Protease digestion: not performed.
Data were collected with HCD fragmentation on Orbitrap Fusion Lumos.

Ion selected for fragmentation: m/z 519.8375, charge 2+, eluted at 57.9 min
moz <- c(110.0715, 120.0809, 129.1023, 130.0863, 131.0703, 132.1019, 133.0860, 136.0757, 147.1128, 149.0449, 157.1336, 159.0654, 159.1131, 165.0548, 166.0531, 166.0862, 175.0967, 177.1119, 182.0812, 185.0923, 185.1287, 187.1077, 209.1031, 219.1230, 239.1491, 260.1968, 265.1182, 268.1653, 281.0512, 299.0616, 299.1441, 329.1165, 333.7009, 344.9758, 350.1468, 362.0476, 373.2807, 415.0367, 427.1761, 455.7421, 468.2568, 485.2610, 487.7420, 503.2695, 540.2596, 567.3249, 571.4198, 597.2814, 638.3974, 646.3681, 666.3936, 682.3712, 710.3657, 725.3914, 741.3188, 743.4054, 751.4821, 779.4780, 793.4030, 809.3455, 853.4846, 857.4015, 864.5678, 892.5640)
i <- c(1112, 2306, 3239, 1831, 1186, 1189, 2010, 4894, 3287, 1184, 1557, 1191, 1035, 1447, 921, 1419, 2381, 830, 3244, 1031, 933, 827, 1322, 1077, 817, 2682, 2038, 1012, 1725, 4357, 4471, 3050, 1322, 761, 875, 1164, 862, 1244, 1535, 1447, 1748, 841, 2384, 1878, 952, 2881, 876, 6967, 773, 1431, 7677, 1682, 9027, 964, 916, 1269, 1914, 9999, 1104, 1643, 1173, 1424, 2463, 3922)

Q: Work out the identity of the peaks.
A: y1-H2O at 129.1023, y1-NH3 at 130.0863, y1 at 147.1128, b2-NH3 at 239.1491, y2 at 260.1968, b6^2 at 333.7009, y3 at 373.2807, b4 at 468.2568, b5 at 567.3249, y5 at 571.4198, a6 at 638.3974, b6 at 666.3936, a7 at 751.4821, b7 at 779.4780, a8 at 864.5678, b8 at 892.5640

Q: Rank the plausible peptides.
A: RVPDVVLIK (99%)

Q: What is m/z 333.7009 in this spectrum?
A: The peak at m/z 333.7009 belongs to b6^2, i.e. the first 6 residues (RVPDVV), charge 2+.